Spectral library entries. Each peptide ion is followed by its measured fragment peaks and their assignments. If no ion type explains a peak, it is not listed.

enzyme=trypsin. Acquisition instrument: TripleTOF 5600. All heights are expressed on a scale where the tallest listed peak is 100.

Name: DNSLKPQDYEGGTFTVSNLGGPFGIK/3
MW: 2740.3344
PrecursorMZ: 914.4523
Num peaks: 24
120.0810 8 imm F
136.0765 16 imm Y
202.0858 8 a(2)
299.0978 22 b(3)-H2O
317.1082 23 b(3)
317.2185 31 y(3)
412.1843 12 b(4)-H2O
430.1920 20 b(4)
558.2850 21 b(5)
561.3408 38 y(5)
618.3572 38 y(6)
675.3743 100 y(7)
788.4763 51 y(8)
867.8939 16 b(16)-H2O++
908.7877 35 precursor-NH3+++
989.5345 77 y(10)
1062.4790 20 b(20)++
1088.5837 15 y(11)
1189.6449 20 y(12)
1190.5206 15 b(10)
1241.5737 8 b(24)++
1298.1425 18 b(25)++
1336.7098 15 y(13)
1437.7415 9 y(14)
Probability: 0.99

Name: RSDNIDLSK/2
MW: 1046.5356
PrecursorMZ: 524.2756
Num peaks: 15
129.1027 20 y(1)-H2O
147.1128 20 y(1)
216.1461 7 a(2)
234.1417 24 y(2)
244.1435 5 b(2)
347.2285 11 y(3)
359.1642 21 b(3)
456.1844 15 b(4)-NH3
473.2061 58 b(4)
586.2907 13 b(5)
684.2968 13 b(6)-NH3
701.3205 100 b(6)
814.4039 9 b(7)
883.4348 7 b(8)-H2O
884.4050 4 b(8)-NH3
Probability: 0.99